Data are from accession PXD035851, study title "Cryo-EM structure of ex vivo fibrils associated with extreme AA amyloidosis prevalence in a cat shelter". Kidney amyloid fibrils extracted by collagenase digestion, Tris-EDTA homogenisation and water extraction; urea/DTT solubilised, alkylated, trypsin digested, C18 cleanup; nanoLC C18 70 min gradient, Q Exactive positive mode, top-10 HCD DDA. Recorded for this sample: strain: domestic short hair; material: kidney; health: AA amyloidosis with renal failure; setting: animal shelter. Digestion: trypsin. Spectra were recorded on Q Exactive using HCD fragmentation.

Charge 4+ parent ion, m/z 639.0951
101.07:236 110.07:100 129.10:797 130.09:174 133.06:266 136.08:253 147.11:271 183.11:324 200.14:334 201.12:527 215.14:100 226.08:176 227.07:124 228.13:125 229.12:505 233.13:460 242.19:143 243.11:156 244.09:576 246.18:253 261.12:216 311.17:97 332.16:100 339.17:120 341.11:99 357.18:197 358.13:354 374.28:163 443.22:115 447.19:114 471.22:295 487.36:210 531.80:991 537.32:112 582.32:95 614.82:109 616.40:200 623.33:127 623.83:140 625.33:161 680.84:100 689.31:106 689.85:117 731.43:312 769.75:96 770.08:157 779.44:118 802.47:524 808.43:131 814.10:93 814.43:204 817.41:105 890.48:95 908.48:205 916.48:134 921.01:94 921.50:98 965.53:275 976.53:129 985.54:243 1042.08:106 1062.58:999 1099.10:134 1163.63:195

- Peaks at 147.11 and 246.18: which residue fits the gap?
  The two peaks differ by 99.07; this matches valine (V), residue mass 99.07.

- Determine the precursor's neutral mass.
  Result 2552.351 Da; calc: (m/z − 1.00728) × 4.

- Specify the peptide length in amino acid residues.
  Length: 22 residues.

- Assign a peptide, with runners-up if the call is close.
  IDQNIEELKGHLTPYADELKVK
How sure: 99%

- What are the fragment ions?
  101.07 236 immonium Q
110.07 100 immonium H
129.10 797 y1-18
130.09 174 y1-17
133.06 266 unassigned
136.08 253 immonium Y
147.11 271 y1
183.11 324 unassigned
200.14 334 internal NI-28
201.12 527 a2
215.14 100 internal LT
226.08 176 unassigned
227.07 124 unassigned
228.13 125 internal NI
229.12 505 b2
233.13 460 internal PY-28
242.19 143 internal LK
243.11 156 internal QN
244.09 576 internal DQ
246.18 253 y2
261.12 216 internal PY
311.17 97 unassigned
332.16 100 internal PYA
339.17 120 b3-18
341.11 99 unassigned
357.18 197 b3
358.13 354 internal DQN
374.28 163 y3
443.22 115 a4
447.19 114 internal PYAD
471.22 295 b4
487.36 210 y4
531.80 991 y9(2+)
537.32 112 unassigned
582.32 95 y10(2+)
614.82 109 unassigned
616.40 200 y5
623.33 127 unassigned
623.83 140 unassigned
625.33 161 unassigned
680.84 100 unassigned
689.31 106 unassigned
689.85 117 unassigned
731.43 312 y6
769.75 96 unassigned
770.08 157 unassigned
779.44 118 unassigned
802.47 524 y7
808.43 131 unassigned
814.10 93 y21(3+)
814.43 204 y21(3+) M+1
817.41 105 unassigned
890.48 95 unassigned
908.48 205 unassigned
916.48 134 unassigned
921.01 94 y16(2+)
921.50 98 unassigned
965.53 275 y8
976.53 129 y17-18(2+)
985.54 243 y17(2+)
1042.08 106 y18(2+)
1062.58 999 y9
1099.10 134 y19(2+)
1163.63 195 y10